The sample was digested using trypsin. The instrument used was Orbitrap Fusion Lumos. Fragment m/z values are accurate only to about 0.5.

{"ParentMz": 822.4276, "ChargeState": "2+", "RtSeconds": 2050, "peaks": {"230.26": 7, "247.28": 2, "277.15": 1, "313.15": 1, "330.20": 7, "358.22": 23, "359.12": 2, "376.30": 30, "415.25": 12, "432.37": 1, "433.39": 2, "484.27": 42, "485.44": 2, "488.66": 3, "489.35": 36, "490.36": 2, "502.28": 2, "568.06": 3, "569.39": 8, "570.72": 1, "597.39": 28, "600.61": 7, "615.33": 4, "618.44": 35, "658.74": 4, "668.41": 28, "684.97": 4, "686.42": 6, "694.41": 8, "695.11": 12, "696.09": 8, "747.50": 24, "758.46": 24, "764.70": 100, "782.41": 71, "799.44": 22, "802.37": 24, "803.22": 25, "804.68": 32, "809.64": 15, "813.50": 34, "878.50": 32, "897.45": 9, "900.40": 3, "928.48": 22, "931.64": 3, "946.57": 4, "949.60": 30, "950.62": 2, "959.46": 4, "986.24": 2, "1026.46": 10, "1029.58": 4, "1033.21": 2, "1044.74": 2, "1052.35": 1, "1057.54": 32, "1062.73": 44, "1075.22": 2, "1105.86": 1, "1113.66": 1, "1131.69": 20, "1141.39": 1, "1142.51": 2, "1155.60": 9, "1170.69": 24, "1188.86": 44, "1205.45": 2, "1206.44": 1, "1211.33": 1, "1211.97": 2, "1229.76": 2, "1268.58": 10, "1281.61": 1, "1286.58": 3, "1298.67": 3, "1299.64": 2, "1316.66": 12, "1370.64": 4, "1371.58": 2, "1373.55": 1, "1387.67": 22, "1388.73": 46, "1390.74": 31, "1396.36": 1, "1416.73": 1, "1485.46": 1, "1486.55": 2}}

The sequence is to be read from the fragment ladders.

The 2+ precursor at m/z 822.4276 corresponds to a neutral mass of 1642.841 Da.

y ladder (C-terminus first), start = water + proton (19.018):
y1 376.30: +357.28 = K(+229.16)
y2 489.35: +113.05 = L/I
y3 618.44: +129.09 = E
y4 747.50: +129.06 = E
y5 878.50: +131.00 = M
y6 949.60: +71.10 = A
y7 1062.73: +113.13 = L/I
y9 1286.58: +223.85 = a gap, perhaps H + S
How far from the last y ion to MH+? 357.27 = Q with the terminal +229.16

b series, N-terminal end first, starting from the mass of a proton (1.007):
b1 358.22: +357.21 = Q with the terminal +229.16
b2 415.25: +57.03 = G
b? 897.45: +482.20 = a gap, left open
b? 1026.46: +129.01 = E
b? 1155.60: +129.14 = E
b? 1268.58: +112.98 = L/I
Delta mass, final b ion to full peptide (MH+ minus water): 357.26 = K(+229.16)

From b 415.25, y 1062.73 and the neutral mass: 166.88 = a gap, left open

From these steps alone: (tmt)-QG[166.88 Da]LAMEELK(tmt). L is written for L/I.

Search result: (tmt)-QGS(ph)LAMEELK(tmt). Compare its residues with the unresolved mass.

Gap 166.88 -> S(ph) (166.998)
Its calculated mass is 1642.841 Da, and the precursor gives 1642.841.

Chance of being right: 99%
Fragment ions:
m/z 330.20: a1
m/z 358.22: b1
m/z 359.12: b1 iso1
m/z 376.30: y1
m/z 415.25: b2
m/z 484.27: b3-H3PO4
m/z 485.44: b3-H3PO4 iso1
m/z 489.35: y2
m/z 490.36: y2 iso1
m/z 597.39: b4-H3PO4
m/z 615.33: y8^2
m/z 618.44: y3
m/z 668.41: b5-H3PO4
m/z 747.50: y4
m/z 799.44: b6-H3PO4
m/z 813.50: precursor-H2O^2
m/z 878.50: y5
m/z 897.45: b6
m/z 928.48: b7-H3PO4
m/z 931.64: y6-H2O
m/z 949.60: y6
m/z 950.62: y6 iso1
m/z 1026.46: b7
m/z 1044.74: y7-H2O
m/z 1057.54: b8-H3PO4
m/z 1062.73: y7
m/z 1131.69: y8-H3PO4
m/z 1155.60: b8
m/z 1170.69: b9-H3PO4
m/z 1268.58: b9
m/z 1286.58: y9